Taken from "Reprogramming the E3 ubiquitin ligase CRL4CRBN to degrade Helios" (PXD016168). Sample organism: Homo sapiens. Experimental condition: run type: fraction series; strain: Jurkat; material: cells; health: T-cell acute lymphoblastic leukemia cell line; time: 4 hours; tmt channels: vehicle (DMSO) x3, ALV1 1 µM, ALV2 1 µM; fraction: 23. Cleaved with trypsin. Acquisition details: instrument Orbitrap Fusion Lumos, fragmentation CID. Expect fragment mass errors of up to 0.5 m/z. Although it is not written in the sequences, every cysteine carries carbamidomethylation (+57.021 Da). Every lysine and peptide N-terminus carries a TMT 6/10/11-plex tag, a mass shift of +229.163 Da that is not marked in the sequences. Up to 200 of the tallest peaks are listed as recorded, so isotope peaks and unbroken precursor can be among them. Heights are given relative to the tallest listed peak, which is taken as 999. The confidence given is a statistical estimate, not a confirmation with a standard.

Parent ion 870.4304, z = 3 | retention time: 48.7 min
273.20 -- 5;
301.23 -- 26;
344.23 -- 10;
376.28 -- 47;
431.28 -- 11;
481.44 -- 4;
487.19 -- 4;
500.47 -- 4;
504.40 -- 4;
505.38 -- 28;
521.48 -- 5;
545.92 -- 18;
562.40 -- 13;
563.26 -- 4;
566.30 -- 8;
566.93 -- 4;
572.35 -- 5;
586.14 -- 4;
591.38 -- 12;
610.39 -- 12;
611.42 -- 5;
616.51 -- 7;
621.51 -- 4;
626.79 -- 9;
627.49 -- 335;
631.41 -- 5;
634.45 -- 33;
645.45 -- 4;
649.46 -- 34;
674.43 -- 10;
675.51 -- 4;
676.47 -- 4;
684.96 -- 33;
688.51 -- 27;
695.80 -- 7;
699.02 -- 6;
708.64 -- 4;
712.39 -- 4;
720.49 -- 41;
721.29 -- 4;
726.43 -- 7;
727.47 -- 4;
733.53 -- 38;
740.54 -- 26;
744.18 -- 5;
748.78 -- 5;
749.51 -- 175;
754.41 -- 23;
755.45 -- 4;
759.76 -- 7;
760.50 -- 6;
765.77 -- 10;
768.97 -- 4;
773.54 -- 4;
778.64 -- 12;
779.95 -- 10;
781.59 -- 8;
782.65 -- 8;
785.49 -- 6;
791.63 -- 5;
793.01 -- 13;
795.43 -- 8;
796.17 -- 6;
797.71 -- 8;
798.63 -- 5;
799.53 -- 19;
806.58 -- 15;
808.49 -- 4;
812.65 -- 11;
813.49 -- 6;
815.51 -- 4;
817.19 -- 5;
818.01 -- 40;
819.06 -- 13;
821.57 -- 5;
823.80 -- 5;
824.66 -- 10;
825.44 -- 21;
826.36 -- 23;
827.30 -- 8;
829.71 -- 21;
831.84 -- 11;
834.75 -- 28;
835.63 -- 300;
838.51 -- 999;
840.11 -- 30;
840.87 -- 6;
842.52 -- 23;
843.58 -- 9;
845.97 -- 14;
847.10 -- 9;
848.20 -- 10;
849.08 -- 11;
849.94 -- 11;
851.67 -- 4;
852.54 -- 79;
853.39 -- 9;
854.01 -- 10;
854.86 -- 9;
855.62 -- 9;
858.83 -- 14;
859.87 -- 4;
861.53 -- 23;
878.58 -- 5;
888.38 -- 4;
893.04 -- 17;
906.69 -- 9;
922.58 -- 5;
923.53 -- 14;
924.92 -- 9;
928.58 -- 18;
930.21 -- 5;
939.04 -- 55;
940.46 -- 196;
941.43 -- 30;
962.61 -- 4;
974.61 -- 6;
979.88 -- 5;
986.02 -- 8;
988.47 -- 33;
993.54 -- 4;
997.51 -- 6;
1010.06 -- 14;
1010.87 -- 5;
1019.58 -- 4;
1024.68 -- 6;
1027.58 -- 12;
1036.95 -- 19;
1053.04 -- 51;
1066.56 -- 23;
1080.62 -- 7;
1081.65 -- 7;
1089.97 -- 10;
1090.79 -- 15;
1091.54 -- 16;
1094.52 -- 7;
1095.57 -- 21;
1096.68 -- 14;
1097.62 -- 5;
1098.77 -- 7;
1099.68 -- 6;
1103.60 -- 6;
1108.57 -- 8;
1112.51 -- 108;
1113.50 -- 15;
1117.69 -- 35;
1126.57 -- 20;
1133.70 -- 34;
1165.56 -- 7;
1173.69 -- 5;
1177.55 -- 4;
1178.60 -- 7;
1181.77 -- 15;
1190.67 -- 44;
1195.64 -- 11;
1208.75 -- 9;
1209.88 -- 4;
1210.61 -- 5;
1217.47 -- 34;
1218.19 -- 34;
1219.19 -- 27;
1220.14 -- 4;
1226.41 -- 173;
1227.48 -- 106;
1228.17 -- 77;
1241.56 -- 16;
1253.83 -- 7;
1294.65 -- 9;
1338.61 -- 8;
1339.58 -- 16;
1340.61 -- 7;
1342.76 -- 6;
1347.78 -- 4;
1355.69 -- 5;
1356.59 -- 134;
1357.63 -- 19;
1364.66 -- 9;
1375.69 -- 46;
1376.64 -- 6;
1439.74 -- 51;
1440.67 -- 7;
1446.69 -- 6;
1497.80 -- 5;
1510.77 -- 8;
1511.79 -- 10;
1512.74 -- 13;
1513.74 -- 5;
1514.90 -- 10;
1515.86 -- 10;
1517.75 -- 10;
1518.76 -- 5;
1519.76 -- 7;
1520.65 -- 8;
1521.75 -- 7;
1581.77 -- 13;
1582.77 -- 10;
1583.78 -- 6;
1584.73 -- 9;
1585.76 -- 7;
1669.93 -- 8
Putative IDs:
1) NSCYADGDEDYKVEEK (0.99)
Matched intensity: 35%
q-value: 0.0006
Taxon: Homo sapiens
Identified fragments: 376.28: y1, 505.38: y2, 627.49: y6++, 634.45: y3, 684.96: y7++, 733.53: y4, 740.54: y8-H2O++, 749.51: y8++, 754.41: b4, 755.45: b4 isotope, 825.44: b5, 835.63: y10++, 939.04: b12++, 940.46: b6, 941.43: b6 isotope, 988.47: b13++, 1053.04: b14++, 1112.51: b8, 1113.50: b8 isotope, 1117.69: b15++, 1133.70: y15++, 1356.59: b10, 1357.63: b10 isotope